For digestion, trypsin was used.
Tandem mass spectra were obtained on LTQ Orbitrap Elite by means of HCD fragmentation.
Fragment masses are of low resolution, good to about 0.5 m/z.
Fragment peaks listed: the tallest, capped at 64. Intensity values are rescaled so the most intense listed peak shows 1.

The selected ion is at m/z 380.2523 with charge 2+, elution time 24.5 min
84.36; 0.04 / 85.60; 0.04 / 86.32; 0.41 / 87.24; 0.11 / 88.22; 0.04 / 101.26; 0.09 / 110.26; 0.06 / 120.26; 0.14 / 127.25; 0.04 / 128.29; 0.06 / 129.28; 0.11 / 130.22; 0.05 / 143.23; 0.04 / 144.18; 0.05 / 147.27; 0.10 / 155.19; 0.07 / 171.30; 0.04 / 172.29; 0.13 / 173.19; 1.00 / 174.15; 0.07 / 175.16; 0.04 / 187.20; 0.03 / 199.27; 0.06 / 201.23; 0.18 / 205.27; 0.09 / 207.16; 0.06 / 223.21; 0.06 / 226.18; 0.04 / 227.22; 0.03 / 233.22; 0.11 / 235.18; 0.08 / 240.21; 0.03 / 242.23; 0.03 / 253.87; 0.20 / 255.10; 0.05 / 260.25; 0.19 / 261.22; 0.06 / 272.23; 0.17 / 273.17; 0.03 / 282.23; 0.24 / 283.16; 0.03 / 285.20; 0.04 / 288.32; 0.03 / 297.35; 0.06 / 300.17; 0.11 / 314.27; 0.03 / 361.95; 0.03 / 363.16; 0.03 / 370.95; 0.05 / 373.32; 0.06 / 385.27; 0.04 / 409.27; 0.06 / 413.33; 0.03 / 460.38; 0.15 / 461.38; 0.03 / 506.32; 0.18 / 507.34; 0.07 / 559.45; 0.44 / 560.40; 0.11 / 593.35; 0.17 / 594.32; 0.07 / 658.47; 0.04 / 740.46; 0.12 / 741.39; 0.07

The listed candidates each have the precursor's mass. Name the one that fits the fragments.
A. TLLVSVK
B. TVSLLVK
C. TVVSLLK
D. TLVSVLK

C, i.e. TVVSLLK. Matched ions (b and y): 3 for A, 5 for B, 8 for C and 6 for D.

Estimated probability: 99%
Identified fragments: 147.27 [y(1)], 260.25 [y(2)], 373.32 [y(3)], 460.38 [y(4)], 559.45 [y(5)], 658.47 [y(6)], 201.23 [b(2)], 300.17 [b(3)], 242.23 [y(2)-H2O], 282.23 [b(3)-H2O], 173.19 [a(2)], 272.23 [a(3)], 86.32 [immonium L/I], 461.38 [y(4) isotope], 560.40 [y(5) isotope]